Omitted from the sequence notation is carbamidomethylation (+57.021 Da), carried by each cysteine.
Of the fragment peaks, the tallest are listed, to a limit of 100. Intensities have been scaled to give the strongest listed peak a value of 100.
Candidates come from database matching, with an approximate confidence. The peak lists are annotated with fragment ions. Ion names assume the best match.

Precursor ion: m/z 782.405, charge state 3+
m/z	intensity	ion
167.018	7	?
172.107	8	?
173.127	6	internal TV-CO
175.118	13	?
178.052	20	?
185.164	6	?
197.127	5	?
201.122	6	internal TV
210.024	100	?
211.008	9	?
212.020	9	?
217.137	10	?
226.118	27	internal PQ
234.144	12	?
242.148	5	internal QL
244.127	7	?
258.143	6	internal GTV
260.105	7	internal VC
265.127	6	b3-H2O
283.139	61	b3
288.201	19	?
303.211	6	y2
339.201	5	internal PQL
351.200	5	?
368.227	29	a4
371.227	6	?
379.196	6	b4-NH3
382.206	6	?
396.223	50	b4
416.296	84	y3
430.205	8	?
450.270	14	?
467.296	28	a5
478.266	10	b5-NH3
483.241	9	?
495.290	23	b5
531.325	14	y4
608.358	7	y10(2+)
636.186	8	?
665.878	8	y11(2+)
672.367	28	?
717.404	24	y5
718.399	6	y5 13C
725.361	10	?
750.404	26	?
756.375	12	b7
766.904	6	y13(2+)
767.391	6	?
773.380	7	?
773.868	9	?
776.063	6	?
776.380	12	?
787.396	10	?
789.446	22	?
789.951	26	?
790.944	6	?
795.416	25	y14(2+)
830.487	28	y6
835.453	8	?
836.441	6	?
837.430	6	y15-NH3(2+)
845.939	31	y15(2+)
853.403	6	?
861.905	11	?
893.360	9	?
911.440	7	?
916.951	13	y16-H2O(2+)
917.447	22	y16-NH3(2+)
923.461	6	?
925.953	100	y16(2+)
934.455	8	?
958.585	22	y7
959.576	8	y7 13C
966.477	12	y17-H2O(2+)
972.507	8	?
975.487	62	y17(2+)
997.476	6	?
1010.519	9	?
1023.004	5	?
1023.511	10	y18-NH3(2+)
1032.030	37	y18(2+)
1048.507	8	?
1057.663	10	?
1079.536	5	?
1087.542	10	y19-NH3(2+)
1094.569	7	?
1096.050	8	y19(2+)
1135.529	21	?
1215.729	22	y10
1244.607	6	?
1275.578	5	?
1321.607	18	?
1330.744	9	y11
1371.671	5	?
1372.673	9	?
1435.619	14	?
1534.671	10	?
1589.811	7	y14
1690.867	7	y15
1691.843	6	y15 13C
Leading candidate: GPQLVCTGSDDGTVKLWDIRK (99%)
Elemental formula: C101H165N29O33S; Bonds covered: 15 of 20; Taxon: Mus musculus; Observed mass: 2344.193 Da

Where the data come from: In terms of species, the sample is from Mus musculus. Sample conditions: strain: E14TG2a embryonic stem cells; material: nuclear extract; genotype: 3xHA-E2F6 expressing; treatment: anti-HA immunoprecipitation. These spectra were measured on Q Exactive Plus.